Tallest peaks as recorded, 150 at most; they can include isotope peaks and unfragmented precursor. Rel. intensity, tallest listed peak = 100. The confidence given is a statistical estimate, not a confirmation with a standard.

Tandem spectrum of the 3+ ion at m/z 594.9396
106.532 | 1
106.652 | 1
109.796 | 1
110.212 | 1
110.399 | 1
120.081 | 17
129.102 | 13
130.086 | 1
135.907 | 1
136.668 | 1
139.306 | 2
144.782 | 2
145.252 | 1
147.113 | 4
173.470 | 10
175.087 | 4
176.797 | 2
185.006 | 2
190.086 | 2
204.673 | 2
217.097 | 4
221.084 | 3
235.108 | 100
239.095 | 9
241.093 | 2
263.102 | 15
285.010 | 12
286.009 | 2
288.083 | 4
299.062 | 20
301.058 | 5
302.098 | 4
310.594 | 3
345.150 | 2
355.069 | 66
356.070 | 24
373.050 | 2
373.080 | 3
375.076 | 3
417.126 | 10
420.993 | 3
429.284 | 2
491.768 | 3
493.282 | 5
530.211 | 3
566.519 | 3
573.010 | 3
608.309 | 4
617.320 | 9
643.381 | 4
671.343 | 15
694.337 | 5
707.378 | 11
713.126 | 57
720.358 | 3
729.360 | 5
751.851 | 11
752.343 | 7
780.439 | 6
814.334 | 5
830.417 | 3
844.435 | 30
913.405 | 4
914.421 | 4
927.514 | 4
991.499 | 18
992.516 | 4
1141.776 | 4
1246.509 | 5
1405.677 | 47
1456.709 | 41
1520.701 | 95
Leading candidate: DFDGDEIFHVDM(ox)AKK, confident
Modified residues: oxidation on M12; Chemical formula: C78H115N19O27S; Theoretical neutral mass: 1781.7931 Da; Mass error: +2.2 ppm; Backbone bonds with an ion: 9 of 14; From protein: HLA class II histocompatibility antigen, DR alpha chain (HLA-DRA, P01903); Location: 50-64; Protein's organism: Homo sapiens; Neutral mass: 1781.797 Da
Annotated peaks: 147.113: y1 +K | 493.282: y4 +M(ox)AK | 608.309: y5 +D | 707.378: y6 +V | 844.435: y7 +H | 991.499: y8 +F | 617.320: y10^2 +EI | 1405.677: y12 +GD | 1520.701: y13 +D | 263.102: b2 +DF | 129.102: y1-18 | 130.086: y1-17 | 429.284: y4-64 | 643.381: y6-64 | 780.439: y7-64 | 694.337: y12-18^2 | 1456.709: y13-64 | 751.851: y13-18^2 | 752.343: y13-17^2 | 235.108: a2 | 288.083: int(DGD) | 302.098: int(GDE) | 417.126: int(DGDE) | 120.081: Imm-F

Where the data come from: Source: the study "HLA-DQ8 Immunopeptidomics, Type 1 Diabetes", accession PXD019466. Sample organism: Homo sapiens. Sample conditions: material: B lymphoblastoid cells (EBV-transformed), HLA-DQ8 immunopurified peptides; extract: anti-HLA-DQ immunoaffinity, acid elution. No protease step here; the peptides were measured undigested. The spectra were recorded on Orbitrap Fusion.